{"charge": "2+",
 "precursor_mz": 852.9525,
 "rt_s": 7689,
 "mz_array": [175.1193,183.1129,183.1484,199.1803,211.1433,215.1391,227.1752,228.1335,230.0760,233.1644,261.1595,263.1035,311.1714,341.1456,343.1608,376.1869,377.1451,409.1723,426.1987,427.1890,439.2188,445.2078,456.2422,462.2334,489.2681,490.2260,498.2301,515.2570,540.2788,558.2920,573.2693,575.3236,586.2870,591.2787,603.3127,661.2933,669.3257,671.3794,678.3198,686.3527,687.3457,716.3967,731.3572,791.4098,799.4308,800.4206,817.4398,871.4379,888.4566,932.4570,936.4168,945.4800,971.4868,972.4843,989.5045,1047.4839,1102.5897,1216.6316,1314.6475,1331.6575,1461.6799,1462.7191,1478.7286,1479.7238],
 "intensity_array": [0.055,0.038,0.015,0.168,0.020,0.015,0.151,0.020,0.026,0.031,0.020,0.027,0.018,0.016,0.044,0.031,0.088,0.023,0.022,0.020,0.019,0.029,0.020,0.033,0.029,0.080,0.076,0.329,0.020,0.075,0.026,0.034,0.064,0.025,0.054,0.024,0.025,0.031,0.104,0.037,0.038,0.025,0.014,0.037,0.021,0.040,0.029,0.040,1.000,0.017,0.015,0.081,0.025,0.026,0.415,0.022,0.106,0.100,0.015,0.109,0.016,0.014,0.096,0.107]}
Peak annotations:
175.1193	y1
515.2570	y4
678.3198	y5
791.4098	y6
888.4566	y7
989.5045	y8
1102.5897	y9
1216.6316	y10
1331.6575	y11
1478.7286	y12
227.1752	b2
489.2681	b4
603.3127	b5
716.3967	b6
817.4398	b7
498.2301	y4-17
661.2933	y5-17
871.4379	y7-17
971.4868	y8-18
972.4843	y8-17
731.3572	y12-17(2+)
586.2870	b5-17
799.4308	b7-18
800.4206	b7-17
199.1803	a2
183.1484	int PL-28
211.1433	int PL
215.1391	int LT
228.1335	int NL
230.0760	int DN
233.1644	int LF-28
261.1595	int LF
263.1035	int FD
341.1456	int PNE
343.1608	int DNL
376.1869	int LFD
377.1451	int FDN
490.2260	int LFDN
1479.7238	y12 13C
Ranked matches: {"ILFDNLTPLYPNER": "99%"}
Molecular formula: C79H121N19O23
Calculated mass: 1703.8883 Da
Precursor error: +1.3 ppm
Intensity explained: 84%
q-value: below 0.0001
Source protein: Transcription termination factor Rho (rho, A0A1Z3NDS0)
Position in protein: 278-291
Species: Bdellovibrio bacteriovorus
Neutral mass: 1703.890 Da
Stretches of unproven order: P11-E13

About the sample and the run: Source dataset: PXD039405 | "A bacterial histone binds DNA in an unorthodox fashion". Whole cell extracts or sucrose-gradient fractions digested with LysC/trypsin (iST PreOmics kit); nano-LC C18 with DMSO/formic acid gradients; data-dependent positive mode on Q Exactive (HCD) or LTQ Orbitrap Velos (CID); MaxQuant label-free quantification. Recorded for this sample: organism: Bdellovibrio bacteriovorus; material: cells; extract: whole cell extract; method: Q Exactive, HCD, 120 min gradient. Digested with trypsin. Fragmentation mode: HCD.